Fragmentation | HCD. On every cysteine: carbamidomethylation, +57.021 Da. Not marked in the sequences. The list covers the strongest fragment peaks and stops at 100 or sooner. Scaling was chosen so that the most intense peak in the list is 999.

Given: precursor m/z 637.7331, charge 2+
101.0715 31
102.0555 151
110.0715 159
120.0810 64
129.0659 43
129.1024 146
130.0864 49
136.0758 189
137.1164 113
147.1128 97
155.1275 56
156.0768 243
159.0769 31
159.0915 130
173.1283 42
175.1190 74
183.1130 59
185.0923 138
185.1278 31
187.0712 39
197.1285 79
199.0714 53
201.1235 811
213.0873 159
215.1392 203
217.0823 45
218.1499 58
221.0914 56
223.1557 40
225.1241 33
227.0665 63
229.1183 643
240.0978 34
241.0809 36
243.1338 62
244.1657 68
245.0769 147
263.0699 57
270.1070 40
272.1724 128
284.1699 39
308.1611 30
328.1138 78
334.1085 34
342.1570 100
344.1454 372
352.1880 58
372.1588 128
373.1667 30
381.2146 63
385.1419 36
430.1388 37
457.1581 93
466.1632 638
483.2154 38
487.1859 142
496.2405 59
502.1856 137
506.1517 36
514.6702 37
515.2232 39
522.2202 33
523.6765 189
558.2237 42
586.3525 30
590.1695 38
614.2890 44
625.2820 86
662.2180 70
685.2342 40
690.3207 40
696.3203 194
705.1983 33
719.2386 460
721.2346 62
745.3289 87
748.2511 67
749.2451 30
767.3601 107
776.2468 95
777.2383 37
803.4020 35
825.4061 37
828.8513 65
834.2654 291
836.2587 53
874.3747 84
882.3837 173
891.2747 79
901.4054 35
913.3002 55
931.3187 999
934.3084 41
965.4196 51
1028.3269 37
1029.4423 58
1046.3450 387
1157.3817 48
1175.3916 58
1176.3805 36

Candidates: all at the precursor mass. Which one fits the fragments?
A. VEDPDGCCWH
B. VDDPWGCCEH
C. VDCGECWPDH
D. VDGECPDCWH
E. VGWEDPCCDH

Option A. Number of matched b and y ions: 13 for A, 2 for B, 3 for C, 4 for D and 2 for E.

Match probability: 99%
Matched peaks:
mz,ion
156.0768,y1
342.1570,y2
502.1856,y3
662.2180,y4
719.2386,y5
834.2654,y6
931.3187,y7
466.1632,y7^2
1046.3450,y8
523.6765,y8^2
1175.3916,y9
229.1183,b2
344.1454,b3
913.3002,y7-H2O
457.1581,y7-H2O^2
1028.3269,y8-H2O
514.6702,y8-H2O^2
1157.3817,y9-H2O
201.1235,a2
185.0923,internal DP-CO
213.0873,internal DP
217.0823,internal ED-CO
227.0665,internal ED-H2O
245.0769,internal ED
270.1070,internal PDG
328.1138,internal DPD
430.1388,internal PDGC
590.1695,internal PDGCC
776.2468,internal PDGCCW
102.0555,E immonium
110.0715,H immonium
159.0915,W immonium